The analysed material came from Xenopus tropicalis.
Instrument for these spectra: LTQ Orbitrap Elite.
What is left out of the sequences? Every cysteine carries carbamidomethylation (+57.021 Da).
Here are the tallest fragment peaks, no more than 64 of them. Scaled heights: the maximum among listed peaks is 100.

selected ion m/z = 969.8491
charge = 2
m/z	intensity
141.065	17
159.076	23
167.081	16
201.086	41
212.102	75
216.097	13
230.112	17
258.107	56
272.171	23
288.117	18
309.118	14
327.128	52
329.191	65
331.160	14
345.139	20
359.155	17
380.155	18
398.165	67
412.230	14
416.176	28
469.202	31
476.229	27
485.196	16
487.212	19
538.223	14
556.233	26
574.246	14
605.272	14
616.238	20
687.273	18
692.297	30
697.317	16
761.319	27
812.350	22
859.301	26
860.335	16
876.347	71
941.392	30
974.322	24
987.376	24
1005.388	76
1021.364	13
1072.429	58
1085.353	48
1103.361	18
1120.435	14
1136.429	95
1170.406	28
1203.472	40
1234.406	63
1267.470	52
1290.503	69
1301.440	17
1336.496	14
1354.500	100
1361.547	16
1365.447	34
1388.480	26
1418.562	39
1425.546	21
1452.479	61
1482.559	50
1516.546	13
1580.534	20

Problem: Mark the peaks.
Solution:
y2 +PR: 272.171
y3 +G: 329.191
y4 +M[Oxidation]: 476.229
y5 +E: 605.272
y6 +S: 692.297
y7 +S[Phospho]: 859.301
y8 +D: 974.322
y9 +E: 1103.361
y10 +M: 1234.406
y11 +M: 1365.447
y12 +S: 1452.479
y14 +GA: 1580.534
b2 +AS: 159.076
b3 +A: 230.112
b4 +E: 359.155
b5 +G: 416.176
b6 +A: 487.212
b7 +S: 574.246
y4-CH4SO: 412.230
y7-H3PO4: 761.319
y8-H3PO4: 876.347
y9-H3PO4: 1005.388
y9-H2O: 1085.353
y10-H3PO4: 1136.429
y10-CH4SO: 1170.406
y11-H3PO4: 1267.470
y11-CH4SO: 1301.440
y12-H3PO4: 1354.500
y12-CH4SO: 1388.480
y13-H3PO4: 1425.546
y14-H3PO4: 1482.559
y14-CH4SO: 1516.546
b2-H2O: 141.065
b3-H2O: 212.102
b5-H2O: 398.165
b6-H2O: 469.202
b7-H2O: 556.233
b8-H2O: 687.273
a4: 331.160
AE internal: 201.086
GAS internal: 216.097
AEG internal: 258.107
SAE internal: 288.117
SAEG internal: 345.139

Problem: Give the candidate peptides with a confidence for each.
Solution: ASAEGASMMEDS[Phospho]SEM[Oxidation]GPR
Match confidence: probable, 85%
Runners-up: ASAEGASMMEDSS[Phospho]EM[Oxidation]GPR - outside chance, 10%
Same sequence; the site is what is uncertain.

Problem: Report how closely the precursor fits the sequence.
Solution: Expected m/z 969.8494; deviation -0.3 ppm.

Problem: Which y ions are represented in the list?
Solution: y2, y3, y4, y5, y6, y7, y8, y9, y10, y11, y12 and y14.